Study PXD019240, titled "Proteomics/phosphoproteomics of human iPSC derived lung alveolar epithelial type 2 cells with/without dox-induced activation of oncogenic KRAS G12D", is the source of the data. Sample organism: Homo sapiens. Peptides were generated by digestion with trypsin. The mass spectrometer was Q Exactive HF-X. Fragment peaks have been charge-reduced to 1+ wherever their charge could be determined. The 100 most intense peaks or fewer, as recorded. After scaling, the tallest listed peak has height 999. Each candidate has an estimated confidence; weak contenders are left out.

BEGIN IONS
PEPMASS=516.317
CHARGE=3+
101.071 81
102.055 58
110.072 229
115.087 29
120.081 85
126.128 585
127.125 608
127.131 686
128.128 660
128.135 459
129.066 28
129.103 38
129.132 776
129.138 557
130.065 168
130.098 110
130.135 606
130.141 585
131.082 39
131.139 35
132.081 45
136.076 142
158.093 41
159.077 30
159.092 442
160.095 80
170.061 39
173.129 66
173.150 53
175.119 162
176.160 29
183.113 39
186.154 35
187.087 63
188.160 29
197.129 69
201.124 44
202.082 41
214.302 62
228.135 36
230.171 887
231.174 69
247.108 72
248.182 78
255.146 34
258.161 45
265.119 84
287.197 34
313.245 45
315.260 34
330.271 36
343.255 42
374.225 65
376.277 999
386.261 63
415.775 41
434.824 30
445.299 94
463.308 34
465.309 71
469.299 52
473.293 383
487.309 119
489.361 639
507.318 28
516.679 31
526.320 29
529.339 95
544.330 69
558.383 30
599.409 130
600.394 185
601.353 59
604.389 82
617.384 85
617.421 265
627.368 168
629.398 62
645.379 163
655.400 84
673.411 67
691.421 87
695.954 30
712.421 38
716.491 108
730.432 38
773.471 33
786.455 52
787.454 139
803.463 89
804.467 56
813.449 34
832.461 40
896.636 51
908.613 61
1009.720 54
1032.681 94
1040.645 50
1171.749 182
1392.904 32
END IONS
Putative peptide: EK[TMT6plex]GTWVQLK[TMT6plex]
How sure: almost certain, 99%
Also possible: n/a
Mods: a TMT 6/10/11-plex tag on K2 and a TMT 6/10/11-plex tag on K9 | Molecular formula: C66[13C]8H121N15[15N]2O18 | Calculated monoisotopic mass: 1545.9285 Da | Matched intensity: 68% | Bonds covered: 7 of 8 | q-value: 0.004 | Source protein: Large ribosomal subunit protein eL21 (RPL21, P46778) | Protein positions: 121-129 | Species: Homo sapiens | Measured neutral mass: 1545.929 Da | Residues whose order the peaks leave open: E1-K2
Ion assignments:
- y1, 376.277
- cleaved tag, 230.171
- reporter, 129.132
- reporter, 127.131
- reporter, 128.128
- y2, 489.361
- reporter, 127.125
- reporter, 130.135
- reporter, 126.128
- reporter, 130.141
- reporter, 129.138
- reporter, 128.135
- Imm-W, 159.092
- y3, 617.421
- y3-NH3, 600.394
- b4-H2O, 627.368
- b4, 645.379
- y3-H2O, 599.409
- b2, 487.309
- y4, 716.491
- a4, 617.384
- Imm-Q, 101.071
- Imm-W iso1, 160.095
- b3, 544.330
- cleaved tag iso1, 231.174
- a1, 102.055
- b2-H2O, 469.299
- reporter, 131.139
- b5-H2O, 813.449
- b3-H2O, 526.320